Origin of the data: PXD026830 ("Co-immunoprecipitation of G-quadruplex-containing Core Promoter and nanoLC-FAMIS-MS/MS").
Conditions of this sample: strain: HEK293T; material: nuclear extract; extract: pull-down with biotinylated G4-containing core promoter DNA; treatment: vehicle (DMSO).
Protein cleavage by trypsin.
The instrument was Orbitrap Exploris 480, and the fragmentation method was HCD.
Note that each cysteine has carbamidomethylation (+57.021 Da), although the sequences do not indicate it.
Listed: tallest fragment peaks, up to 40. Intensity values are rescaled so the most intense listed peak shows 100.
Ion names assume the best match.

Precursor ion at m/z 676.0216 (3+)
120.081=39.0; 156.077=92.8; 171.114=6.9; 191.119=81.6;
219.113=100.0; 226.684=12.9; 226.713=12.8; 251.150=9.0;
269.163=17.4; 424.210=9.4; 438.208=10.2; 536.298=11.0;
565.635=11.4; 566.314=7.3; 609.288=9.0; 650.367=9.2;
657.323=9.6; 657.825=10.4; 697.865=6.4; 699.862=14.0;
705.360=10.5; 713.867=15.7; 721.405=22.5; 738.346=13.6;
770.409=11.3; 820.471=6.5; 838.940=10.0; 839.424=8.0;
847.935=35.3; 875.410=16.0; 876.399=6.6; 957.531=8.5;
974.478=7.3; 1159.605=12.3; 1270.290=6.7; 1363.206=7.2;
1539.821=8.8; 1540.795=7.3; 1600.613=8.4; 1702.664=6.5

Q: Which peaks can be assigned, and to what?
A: imm(F) = 120.081, y1+ = 156.077, internal VA = 171.114, a2+ = 191.119, b2+ = 219.113, y2-H2O+ = 251.150, y2+ = 269.163, y6+ = 650.367, y13++ = 705.360, y7+ = 721.405, y8+ = 820.471, y16-H2O++ = 838.940, y16-NH3++ = 839.424, y16++ = 847.935, y9+ = 957.531, y11+ = 1159.605

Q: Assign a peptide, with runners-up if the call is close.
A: AFLPTSHLSDHVANGPLLH (0.99)

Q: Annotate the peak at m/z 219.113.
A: The signal at m/z 219.113 is annotated b2+: the first 2 residues (AF), charge 1+.

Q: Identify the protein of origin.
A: Protein RRP5 homolog (PDCD11, Q14690), residues 662 to 680.

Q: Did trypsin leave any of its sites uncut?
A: No missed sites.